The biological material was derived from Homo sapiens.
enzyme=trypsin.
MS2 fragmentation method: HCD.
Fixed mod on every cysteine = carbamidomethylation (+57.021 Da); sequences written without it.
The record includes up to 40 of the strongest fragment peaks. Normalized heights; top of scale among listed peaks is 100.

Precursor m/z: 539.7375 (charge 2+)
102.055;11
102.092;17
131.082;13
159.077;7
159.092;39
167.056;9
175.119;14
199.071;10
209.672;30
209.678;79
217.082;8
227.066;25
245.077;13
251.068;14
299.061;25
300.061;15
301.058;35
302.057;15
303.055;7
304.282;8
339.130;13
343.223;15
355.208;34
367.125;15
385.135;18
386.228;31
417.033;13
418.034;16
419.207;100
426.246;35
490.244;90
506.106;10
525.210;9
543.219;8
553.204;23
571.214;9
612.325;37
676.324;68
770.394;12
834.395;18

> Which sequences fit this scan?
EDGTWAPM[+15.9949]R, probability 99%

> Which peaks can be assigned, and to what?
102.06 → a1
131.08 → internal-GT-CO
159.08 → internal-GT
159.09 → W immonium
175.12 → y1
217.08 → a2
227.07 → b2-H2O
245.08 → b2
355.21 → y3-CH4SO
385.14 → b4-H2O
419.21 → y3
426.25 → y4-CH4SO
490.24 → y4
571.21 → b5-H2O
612.33 → y5-CH4SO
676.32 → y5
770.39 → y7-CH4SO
834.40 → y7

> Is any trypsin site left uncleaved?
No, none.